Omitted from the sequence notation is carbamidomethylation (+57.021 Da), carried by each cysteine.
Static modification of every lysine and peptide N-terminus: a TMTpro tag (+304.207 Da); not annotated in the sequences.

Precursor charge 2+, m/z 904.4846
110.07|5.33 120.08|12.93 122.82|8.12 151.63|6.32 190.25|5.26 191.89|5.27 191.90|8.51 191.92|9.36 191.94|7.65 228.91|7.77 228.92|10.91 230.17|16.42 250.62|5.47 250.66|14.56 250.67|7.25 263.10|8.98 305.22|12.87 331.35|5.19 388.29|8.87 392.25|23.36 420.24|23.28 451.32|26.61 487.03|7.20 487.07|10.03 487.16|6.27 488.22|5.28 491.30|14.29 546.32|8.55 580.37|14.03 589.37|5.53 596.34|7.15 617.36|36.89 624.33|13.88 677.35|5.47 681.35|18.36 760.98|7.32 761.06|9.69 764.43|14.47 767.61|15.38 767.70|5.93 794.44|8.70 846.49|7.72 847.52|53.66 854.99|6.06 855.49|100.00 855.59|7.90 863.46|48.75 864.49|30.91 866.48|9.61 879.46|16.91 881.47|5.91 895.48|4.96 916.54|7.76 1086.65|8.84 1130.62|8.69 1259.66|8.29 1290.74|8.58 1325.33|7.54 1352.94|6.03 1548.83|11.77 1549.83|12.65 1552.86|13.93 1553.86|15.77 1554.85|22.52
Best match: DGFGLS[Phospho]PGIEK
Match probability: 99%
PTMs: phosphorylation on S6; Chemical formula: C66[13C]14H129N14[15N]4O26P; Calculated mass: 1806.9414 Da; Precursor mass error: +7.3 ppm; Share of listed intensity explained: 51%; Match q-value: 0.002; Protein: A-kinase anchor protein 9 (Akap9, Q70FJ1); Taxon: Mus musculus; Precursor neutral mass: 1806.955 Da; Residues whose order the peaks leave open: G2-F3, P7-I9
Peak assignments: {"y1": 451.32, "y2": 580.37, "y5": 847.52, "b1": 420.24, "b3": 624.33, "b4": 681.35, "b5": 794.44, "y6-H3PO4": 916.54, "y8-H3PO4": 1086.65, "y9-H3PO4^2": 617.36, "y10-H3PO4": 1290.74, "b6-H3PO4": 863.46, "b9-H3PO4": 1130.62, "b10-H3PO4": 1259.66, "a1": 392.25, "a3": 596.34, "parent-H3PO4^2": 855.49, "parent-H2O^2": 895.48, "Imm-F": 120.08, "whole tag": 305.22}

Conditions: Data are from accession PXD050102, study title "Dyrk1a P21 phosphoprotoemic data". The analysed material came from Mus musculus. Sample details: material: whole brain; time: postnatal day 21; extract: phosphopeptide immunoaffinity enrichment. The digest was prepared with trypsin. MS instrument: Orbitrap Fusion | fragmentation: HCD.